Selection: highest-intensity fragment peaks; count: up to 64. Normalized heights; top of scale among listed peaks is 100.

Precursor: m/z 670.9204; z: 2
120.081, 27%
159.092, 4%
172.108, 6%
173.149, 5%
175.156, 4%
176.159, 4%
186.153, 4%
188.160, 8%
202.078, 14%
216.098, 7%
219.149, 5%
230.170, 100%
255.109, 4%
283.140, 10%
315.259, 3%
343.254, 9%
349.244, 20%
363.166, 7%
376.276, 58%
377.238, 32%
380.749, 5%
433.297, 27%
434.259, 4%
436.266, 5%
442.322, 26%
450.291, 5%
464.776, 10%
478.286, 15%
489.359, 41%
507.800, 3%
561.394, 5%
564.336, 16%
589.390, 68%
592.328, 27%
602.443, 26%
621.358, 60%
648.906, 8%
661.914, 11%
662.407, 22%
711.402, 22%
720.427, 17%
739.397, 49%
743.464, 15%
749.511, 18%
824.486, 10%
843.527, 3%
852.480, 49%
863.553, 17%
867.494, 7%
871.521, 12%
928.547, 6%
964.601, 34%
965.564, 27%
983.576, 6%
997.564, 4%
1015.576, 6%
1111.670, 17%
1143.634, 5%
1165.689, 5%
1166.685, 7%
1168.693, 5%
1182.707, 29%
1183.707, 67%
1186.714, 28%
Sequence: (+229.16)-FTNFIIK(+229.16) [very strong, 99%]
PTMs: a TMT 6/10/11-plex tag on the N-terminus and a TMT 6/10/11-plex tag on K7; Calculated monoisotopic mass: 1339.8270 Da; Precursor error: -0.5 ppm; Bonds covered: 6 of 6; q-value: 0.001; Measured neutral mass: 1339.826 Da
Ion assignments: 120.081 = imm. F, 216.098 = internal-TN, 230.170 = whole tag, 349.244 = a1, 363.166 = internal-TNF, 376.276 = y1, 377.238 = b1, 450.291 = a2, 478.286 = b2, 489.359 = y2, 564.336 = a3, 592.328 = b3, 602.443 = y3, 661.914 = precursor-H2O++, 662.407 = precursor-NH3++, 711.402 = a4, 739.397 = b4, 749.511 = y4, 824.486 = a5, 852.480 = b5, 863.553 = y5, 964.601 = y6, 965.564 = b6

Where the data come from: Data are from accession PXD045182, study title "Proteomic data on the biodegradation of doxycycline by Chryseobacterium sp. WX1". Species: Chryseobacterium sp. P567. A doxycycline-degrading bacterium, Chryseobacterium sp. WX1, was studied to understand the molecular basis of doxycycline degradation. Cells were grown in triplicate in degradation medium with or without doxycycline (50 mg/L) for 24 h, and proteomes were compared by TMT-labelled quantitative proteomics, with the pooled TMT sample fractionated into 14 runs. Recorded for this sample: strain: WX1; material: cells; time: 24 h; medium: doxycycline degradation medium. Cleaved with trypsin. The fragmentation method was HCD, and the measurements were made on Orbitrap Exploris 480.